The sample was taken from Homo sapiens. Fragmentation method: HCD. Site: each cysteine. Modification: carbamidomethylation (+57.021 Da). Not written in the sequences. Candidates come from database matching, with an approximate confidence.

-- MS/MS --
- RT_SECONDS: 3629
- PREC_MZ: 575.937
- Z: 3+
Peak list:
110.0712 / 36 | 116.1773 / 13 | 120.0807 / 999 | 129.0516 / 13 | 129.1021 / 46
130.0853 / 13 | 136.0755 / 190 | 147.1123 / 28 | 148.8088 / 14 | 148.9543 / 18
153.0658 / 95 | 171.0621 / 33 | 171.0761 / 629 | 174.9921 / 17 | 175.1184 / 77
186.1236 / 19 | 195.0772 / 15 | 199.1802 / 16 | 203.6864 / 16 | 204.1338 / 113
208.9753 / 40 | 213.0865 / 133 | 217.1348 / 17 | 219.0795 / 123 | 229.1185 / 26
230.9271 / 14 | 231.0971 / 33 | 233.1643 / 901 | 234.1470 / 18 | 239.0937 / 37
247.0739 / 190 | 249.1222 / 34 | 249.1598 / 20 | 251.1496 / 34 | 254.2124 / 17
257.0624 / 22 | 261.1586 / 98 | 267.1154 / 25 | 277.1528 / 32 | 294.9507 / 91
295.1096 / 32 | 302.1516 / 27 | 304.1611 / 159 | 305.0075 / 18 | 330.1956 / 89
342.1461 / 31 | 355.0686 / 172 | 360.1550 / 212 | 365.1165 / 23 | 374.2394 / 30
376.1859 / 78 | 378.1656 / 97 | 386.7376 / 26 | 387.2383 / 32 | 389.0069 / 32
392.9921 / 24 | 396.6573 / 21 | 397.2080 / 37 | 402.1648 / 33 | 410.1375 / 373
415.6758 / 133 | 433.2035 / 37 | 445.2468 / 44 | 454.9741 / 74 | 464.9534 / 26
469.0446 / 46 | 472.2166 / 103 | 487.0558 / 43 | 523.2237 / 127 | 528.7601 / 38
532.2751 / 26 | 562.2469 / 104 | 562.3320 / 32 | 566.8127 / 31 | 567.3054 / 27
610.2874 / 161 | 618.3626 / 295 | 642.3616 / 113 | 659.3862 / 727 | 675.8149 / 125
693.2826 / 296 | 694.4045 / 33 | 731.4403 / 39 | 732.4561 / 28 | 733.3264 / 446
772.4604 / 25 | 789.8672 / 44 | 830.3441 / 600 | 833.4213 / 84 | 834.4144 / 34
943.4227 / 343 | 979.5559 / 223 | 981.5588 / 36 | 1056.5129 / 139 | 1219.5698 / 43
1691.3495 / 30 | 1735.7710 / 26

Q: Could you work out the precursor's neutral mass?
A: Neutral mass = 3 × (m/z − 1.00728) = 1724.789 Da.

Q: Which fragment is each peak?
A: 110.0712 = imm. H | 120.0807 = imm. F | 136.0755 = imm. Y | 175.1184 = y1 | 219.0795 = internal DM-CO | 229.1185 = internal ID | 233.1643 = a2 | 247.0739 = internal DM | 249.1598 = internal YL-CO | 251.1496 = internal LH | 261.1586 = b2 | 267.1154 = internal MY-CO | 277.1528 = internal YL | 295.1096 = internal MY | 304.1611 = y2 | 360.1550 = internal IDM | 376.1859 = b3 | 410.1375 = internal DMY | 415.6758 = y6 2+ | 433.2035 = y3 | 472.2166 = y7 2+ | 523.2237 = internal IDMY | 528.7601 = y8 2+ | 562.2469 = y4 | 610.2874 = y9 2+ | 675.8149 = y10 2+ | 693.2826 = y5 | 733.3264 = y11 2+ | 789.8672 = y12 2+ | 830.3441 = y6 | 943.4227 = y7 | 1056.5129 = y8 | 1219.5698 = y9

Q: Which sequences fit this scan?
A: FIDMYLLHMEEER
Confidence: very strong, 99%
Close rivals: none found